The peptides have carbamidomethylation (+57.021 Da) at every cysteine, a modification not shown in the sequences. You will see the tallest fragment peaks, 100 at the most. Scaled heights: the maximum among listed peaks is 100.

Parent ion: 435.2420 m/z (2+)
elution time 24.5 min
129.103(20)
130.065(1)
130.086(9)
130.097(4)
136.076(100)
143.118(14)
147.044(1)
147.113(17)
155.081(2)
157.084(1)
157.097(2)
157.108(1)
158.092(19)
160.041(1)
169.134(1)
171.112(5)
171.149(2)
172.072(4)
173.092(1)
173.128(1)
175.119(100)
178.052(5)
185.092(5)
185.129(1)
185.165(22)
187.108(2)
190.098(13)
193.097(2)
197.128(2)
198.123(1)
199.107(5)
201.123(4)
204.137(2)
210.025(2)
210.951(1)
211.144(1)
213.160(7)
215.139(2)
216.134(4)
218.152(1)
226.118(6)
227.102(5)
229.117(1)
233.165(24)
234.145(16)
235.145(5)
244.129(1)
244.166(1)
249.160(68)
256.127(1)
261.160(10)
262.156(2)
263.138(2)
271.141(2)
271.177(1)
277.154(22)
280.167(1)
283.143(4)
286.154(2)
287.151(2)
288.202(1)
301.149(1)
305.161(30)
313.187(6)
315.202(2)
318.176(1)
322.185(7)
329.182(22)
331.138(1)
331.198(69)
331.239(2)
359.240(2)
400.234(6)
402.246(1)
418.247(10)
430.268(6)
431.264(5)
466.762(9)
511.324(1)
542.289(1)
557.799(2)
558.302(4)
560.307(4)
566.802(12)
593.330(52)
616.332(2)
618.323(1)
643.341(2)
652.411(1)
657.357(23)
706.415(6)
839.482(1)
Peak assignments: 147.113: y1; 234.145: y2; 331.198: y3; 430.268: y4; 593.330: y5; 706.415: y6; 277.154: b2; 129.103: y1-H2O; 130.086: y1-NH3; 216.134: y2-H2O; 313.187: y3-H2O; 618.323: b5-H2O; 249.160: a2; 157.097: PS-CO internal; 169.134: VP-CO internal; 185.092: PS internal; 197.128: VP internal; 235.145: YV-CO internal; 263.138: YV internal; 136.076: Imm-Y
Sequence: YIYVPSK, probability 0.99
Precursor mass error: -0.0 ppm | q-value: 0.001 | Protein: H/ACA ribonucleoprotein complex subunit 2 (nola2, Q54H53) | Residues: 96-102

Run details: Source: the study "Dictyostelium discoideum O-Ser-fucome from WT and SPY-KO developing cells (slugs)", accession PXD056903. The sample originates from Dictyostelium discoideum. Sample details: strain: AX3; genotype: wild type; treatment: immunoprecipitation with anti-O-Ser-fucose antibody; extract: anti-FOS immunoprecipitate. The digesting enzyme was trypsin. The instrument in this experiment was Q Exactive Plus; ions were fragmented by HCD.